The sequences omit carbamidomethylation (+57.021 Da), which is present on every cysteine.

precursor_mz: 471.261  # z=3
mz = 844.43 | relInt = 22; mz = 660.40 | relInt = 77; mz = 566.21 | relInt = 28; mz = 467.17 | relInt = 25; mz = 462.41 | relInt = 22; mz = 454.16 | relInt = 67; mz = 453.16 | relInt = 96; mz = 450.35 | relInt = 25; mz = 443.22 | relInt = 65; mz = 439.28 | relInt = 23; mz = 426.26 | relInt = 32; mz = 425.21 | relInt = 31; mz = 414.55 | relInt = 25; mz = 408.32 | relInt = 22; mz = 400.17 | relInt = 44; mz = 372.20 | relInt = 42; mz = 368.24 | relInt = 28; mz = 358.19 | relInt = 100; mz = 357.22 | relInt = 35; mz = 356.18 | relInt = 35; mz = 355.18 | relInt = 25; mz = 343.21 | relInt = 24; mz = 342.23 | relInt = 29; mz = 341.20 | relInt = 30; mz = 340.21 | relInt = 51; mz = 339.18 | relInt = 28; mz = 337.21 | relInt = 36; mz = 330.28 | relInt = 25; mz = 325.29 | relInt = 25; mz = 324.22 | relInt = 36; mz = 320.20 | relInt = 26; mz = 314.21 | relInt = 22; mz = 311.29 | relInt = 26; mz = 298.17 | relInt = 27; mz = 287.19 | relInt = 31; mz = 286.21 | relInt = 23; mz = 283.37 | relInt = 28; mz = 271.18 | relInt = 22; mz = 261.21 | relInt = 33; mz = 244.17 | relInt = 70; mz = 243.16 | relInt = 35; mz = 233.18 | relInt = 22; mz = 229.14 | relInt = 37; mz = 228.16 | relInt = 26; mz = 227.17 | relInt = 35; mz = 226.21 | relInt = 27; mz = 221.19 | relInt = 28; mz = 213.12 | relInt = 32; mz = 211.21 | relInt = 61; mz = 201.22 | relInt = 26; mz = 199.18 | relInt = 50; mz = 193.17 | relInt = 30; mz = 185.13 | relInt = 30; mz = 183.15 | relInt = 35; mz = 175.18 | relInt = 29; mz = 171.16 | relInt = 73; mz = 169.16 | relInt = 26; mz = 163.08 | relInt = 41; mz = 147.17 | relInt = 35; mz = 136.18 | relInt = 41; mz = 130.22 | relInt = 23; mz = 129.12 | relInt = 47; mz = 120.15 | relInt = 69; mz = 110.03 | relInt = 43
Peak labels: 147.17: y1, 337.21: y2, 169.16: y2^2, 450.35: y3, 660.40: y5, 199.18: b2, 566.21: b5, 425.21: b8^2, 320.20: y2-NH3, 171.16: a2, 136.18: Imm-Y
Proposed sequence: VVGYM(ox)VSPLLW(kyn)K 0.90
PTMs: oxidation on M5 and oxidation to kynurenine on W11
Monoisotopic mass: 1410.7581 Da
Intensity explained: 19%
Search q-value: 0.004
Measured neutral mass: 1410.761 Da

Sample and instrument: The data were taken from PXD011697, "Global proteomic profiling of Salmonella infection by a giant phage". Derived from Salmonella phage SPN3US. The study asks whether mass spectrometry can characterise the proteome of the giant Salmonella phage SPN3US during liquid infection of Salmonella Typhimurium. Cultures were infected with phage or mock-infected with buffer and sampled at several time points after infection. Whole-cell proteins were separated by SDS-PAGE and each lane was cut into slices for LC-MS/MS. The sample: material: cells; medium: M9CA medium with glucose. Digested with trypsin. Spectra were acquired on Orbitrap Fusion Lumos. Low-resolution MS/MS; allow 0.5 m/z on fragment masses.